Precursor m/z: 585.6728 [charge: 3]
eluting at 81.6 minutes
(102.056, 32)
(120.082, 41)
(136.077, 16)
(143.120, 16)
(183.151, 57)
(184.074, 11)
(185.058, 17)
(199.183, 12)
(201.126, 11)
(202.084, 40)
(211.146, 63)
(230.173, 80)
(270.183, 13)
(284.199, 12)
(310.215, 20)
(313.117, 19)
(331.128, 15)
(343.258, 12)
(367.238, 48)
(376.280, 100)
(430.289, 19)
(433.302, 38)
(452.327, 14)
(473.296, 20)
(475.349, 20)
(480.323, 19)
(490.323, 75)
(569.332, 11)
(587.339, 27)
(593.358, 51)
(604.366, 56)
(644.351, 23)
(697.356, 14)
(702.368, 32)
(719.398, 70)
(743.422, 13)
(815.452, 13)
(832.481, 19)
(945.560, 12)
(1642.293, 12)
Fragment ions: 102.056 = immonium E; 183.151 = PL-CO internal; 184.074 = b2-H2O; 185.058 = b2-NH3; 202.084 = b2; 211.146 = PL internal; 230.173 = tag ion; 270.183 = LVG internal; 284.199 = GII internal; 310.215 = PLV internal; 313.117 = b3-H2O; 331.128 = b3; 367.238 = PLVG internal; 376.280 = y1; 433.302 = y2; 473.296 = y3-NH3; 480.323 = PLVGI internal; 490.323 = y3; 587.339 = y4-NH3; 604.366 = y4; 697.356 = b7; 702.368 = y5-NH3; 719.398 = y5; 815.452 = y6-NH3; 832.481 = y6; 945.560 = y7
Likeliest peptide: NSEPLVGIILDNGGK(tmt) (prob. 0.99)
Error: +10.7 ppm
Explained intensity: 77%
Backbone bonds with an ion: 10 of 14
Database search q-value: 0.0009
From protein: Collagen alpha-1(XIV) chain (Col14a1, Q80X19)
Measured neutral mass: 1753.997 Da

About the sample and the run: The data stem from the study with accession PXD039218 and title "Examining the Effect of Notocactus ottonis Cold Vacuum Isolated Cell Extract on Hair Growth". Experimental condition: organism: Mus musculus; material: skin; treatment: vehicle (propylene glycol, ethanol, water); time: 1 week; fraction: 4. The peptides come from proteins digested with trypsin. These are HCD spectra acquired on Q Exactive.